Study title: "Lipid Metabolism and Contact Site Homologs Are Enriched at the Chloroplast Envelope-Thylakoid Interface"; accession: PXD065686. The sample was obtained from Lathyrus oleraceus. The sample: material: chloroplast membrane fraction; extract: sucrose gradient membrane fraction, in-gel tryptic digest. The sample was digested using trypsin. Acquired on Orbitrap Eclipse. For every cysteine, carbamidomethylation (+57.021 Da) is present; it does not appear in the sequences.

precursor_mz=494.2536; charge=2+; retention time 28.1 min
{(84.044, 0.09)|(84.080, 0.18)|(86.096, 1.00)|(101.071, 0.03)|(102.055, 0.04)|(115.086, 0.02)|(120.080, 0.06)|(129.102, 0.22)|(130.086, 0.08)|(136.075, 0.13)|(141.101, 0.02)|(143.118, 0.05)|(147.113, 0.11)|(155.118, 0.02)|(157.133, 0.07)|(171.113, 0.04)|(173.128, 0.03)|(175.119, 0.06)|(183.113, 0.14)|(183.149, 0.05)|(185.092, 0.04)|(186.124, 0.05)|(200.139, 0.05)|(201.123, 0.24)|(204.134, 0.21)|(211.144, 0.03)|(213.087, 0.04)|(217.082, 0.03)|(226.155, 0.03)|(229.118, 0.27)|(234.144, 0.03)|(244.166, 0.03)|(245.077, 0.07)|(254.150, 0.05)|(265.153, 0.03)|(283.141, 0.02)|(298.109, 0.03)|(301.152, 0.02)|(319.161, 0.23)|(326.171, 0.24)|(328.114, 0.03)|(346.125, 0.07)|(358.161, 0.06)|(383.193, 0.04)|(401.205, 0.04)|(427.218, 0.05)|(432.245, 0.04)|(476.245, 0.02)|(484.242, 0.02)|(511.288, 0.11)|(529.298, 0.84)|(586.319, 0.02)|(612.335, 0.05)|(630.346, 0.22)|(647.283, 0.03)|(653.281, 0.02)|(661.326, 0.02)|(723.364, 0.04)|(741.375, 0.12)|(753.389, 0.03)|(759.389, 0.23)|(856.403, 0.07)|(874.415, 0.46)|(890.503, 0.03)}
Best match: IDETPLDGK
Assignment confidence: 99%
Could also be: nothing close
Mods: none; Theoretical neutral mass: 986.4920 Da; Explained intensity: 82%; Backbone bonds with an ion: 8 of 8; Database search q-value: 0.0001; Order not shown by the fragments: none
Fragment annotation: 86.096 immonium L/I, 529.298 y5, 874.415 y8, 229.118 b2, 326.171 internal PLD, 201.123 a2, 759.389 y7, 319.161 y3, 129.102 y1-H2O, 630.346 y6, 204.134 y2, 84.080 immonium K-NH3, 741.375 y7-H2O, 147.113 y1, 511.288 y5-H2O, 84.044 immonium E-H2O, 130.086 y1-NH3, 346.125 internal DET, 245.077 internal DE, 856.403 y8-H2O, 358.161 b3, 183.149 internal PL-CO, 612.335 y6-H2O, 186.124 y2-H2O, 427.218 internal TPLD, 383.193 internal PLDG, 432.245 y4, 102.055 immonium E, 265.153 y5++, 211.144 internal PL, 328.114 internal DET-H2O, 217.082 internal DE-CO, 301.152 y3-H2O